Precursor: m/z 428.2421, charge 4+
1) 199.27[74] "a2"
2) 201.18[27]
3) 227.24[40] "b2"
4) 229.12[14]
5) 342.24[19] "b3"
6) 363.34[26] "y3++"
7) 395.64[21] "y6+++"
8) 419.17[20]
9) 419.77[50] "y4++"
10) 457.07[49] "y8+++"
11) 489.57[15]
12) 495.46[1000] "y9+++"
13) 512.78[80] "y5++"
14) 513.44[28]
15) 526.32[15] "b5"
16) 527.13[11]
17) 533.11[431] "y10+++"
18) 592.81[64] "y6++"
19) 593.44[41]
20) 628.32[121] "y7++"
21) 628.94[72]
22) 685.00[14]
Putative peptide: LLDIAC(cam)WIHHK(tmtpro)
Assignment confidence: 0.99
Other possibilities: none close
Modifications: carbamidomethylation on C6 and a TMTpro tag on K11; Chemical formula: C73[13C]7H125N19[15N]2O18S; Precursor error: -0.9 ppm; Share of listed intensity explained: 89%; Backbone bonds with an ion: 8 of 10; Organism: Homo sapiens; Order taken from the database: H9-K11

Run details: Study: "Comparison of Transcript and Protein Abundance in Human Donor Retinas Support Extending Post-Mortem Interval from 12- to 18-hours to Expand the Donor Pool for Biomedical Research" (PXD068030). The sample analysed here came from Homo sapiens. Sample details: material: retina (macular punch inferior to fovea); mixed in multiplex: post-mortem interval 12 h and 18 h, 7 donors; fraction: high pH fraction 33% acetonitrile. Digestion was done with trypsin. Mass spectrometer: Orbitrap Eclipse. Fragmentation method: CID. MS2 resolution: low (0.5 m/z tolerance).